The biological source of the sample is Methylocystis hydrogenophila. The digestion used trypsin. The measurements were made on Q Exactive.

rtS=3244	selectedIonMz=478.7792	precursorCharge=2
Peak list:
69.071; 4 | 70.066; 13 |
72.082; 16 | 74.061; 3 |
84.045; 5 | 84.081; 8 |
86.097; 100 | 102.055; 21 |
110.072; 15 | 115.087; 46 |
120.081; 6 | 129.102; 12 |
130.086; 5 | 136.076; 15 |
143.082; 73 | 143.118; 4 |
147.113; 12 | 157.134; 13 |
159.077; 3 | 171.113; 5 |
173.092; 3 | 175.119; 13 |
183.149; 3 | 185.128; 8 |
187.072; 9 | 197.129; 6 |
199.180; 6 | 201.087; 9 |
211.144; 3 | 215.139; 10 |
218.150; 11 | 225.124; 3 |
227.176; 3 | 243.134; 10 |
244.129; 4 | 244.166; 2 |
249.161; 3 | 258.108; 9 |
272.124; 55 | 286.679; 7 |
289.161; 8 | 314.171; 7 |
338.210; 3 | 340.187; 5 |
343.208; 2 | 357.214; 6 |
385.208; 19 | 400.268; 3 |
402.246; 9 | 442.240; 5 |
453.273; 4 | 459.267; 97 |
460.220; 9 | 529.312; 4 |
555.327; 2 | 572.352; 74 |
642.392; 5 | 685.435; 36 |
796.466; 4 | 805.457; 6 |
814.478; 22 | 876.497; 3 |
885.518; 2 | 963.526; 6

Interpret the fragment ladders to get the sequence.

Precursor: m/z 478.7792; charge: 2+; neutral mass: 955.544 Da.

y series, C-terminal residue first, counted from water plus a proton (19.018):
y1 175.119: +156.101 = R
y2 289.161: +114.042 = N
y3 402.246: +113.085 = L/I
y4 459.267: +57.021 = G
y5 572.352: +113.085 = L/I
y6 685.435: +113.083 = L/I
y7 814.478: +129.043 = E
y8 885.518: +71.040 = A
What is left from the last y ion to MH+: 71.03 = A

b ions: N-terminus first, starting mass one proton (1.007):
b2 143.082: +142.075 = a mass that would fit A + A
b3 272.124: +129.042 = E
b4 385.208: +113.084 = L/I

Matched to AAELLGLNR, 955.545 Da calc. Note that the steps do not separate L from I.

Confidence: 99%
Fragment annotation: 84.045 = imm E-H2O, 86.097 = imm L/I, 102.055 = imm E, 115.087 = a2, 143.082 = b2, 143.118 = int. LG-CO, 171.113 = int. LG, 173.092 = int. AE-CO, 175.119 = y1, 199.180 = int. LL-CO, 201.087 = int. AE, 215.139 = int. EL-CO, 225.124 = int. EL-H2O, 227.176 = int. LL, 243.134 = int. EL, 244.129 = a3, 272.124 = b3, 286.679 = y5(2+), 289.161 = y2, 314.171 = int. AEL, 357.214 = a4, 385.208 = b4, 402.246 = y3, 442.240 = y4-NH3, 459.267 = y4, 555.327 = y5-NH3, 572.352 = y5, 685.435 = y6, 796.466 = y7-H2O, 814.478 = y7, 885.518 = y8